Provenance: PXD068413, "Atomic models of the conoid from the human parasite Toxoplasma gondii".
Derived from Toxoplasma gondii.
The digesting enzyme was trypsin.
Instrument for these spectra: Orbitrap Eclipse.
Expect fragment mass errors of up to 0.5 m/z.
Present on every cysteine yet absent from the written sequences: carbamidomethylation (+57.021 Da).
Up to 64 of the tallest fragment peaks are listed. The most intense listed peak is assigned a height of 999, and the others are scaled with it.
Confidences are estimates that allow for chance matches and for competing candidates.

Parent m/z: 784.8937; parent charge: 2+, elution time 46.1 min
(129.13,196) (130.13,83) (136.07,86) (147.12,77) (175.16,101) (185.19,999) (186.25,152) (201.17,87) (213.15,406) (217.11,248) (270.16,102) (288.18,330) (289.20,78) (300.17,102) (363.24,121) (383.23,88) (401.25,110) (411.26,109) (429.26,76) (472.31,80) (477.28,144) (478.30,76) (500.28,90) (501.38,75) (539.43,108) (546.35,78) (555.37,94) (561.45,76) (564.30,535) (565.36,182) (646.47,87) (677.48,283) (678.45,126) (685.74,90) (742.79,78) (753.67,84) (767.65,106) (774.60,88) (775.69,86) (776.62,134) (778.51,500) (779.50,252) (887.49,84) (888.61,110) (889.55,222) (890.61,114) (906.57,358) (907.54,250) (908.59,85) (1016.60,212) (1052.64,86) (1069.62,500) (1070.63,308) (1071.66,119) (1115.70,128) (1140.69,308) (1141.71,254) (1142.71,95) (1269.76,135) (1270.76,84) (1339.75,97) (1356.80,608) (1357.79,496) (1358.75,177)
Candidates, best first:
1. LVSEAYQTLSNSEK, very high
Formula: C67H109N17O26
Mass error: -0.1 ppm
Matched intensity: 71%
Backbone bonds with an ion: 11 of 13
Species: Toxoplasma gondii
Fragment ions:
(129.13,196)(y1-H2O) (130.13,83)(n/a) (136.07,86)(imm Y) (147.12,77)(y1) (175.16,101)(n/a) (185.19,999)(a2) (186.25,152)(n/a) (201.17,87)(n/a) (213.15,406)(b2) (217.11,248)(n/a) (270.16,102)(n/a) (288.18,330)(n/a) (289.20,78)(n/a) (300.17,102)(b3) (363.24,121)(y3) (383.23,88)(n/a) (401.25,110)(a4) (411.26,109)(b4-H2O) (429.26,76)(b4) (472.31,80)(a5) (477.28,144)(y4) (478.30,76)(n/a) (500.28,90)(b5) (501.38,75)(n/a) (539.43,108)(n/a) (546.35,78)(y5-H2O) (555.37,94)(n/a) (561.45,76)(n/a) (564.30,535)(y5) (565.36,182)(y5 iso1) (646.47,87)(n/a) (677.48,283)(y6) (678.45,126)(y6 iso1) (685.74,90)(n/a) (742.79,78)(n/a) (753.67,84)(n/a) (767.65,106)(n/a) (774.60,88)(n/a) (775.69,86)(n/a) (776.62,134)(n/a) (778.51,500)(y7) (779.50,252)(y7 iso1) (887.49,84)(n/a) (888.61,110)(n/a) (889.55,222)(y8-NH3) (890.61,114)(y8-NH3 iso1) (906.57,358)(y8) (907.54,250)(y8 iso1) (908.59,85)(n/a) (1016.60,212)(n/a) (1052.64,86)(y9-NH3) (1069.62,500)(y9) (1070.63,308)(y9 iso1) (1071.66,119)(n/a) (1115.70,128)(n/a) (1140.69,308)(y10) (1141.71,254)(y10 iso1) (1142.71,95)(n/a) (1269.76,135)(y11) (1270.76,84)(y11 iso1) (1339.75,97)(y12-NH3) (1356.80,608)(y12) (1357.79,496)(y12 iso1) (1358.75,177)(n/a)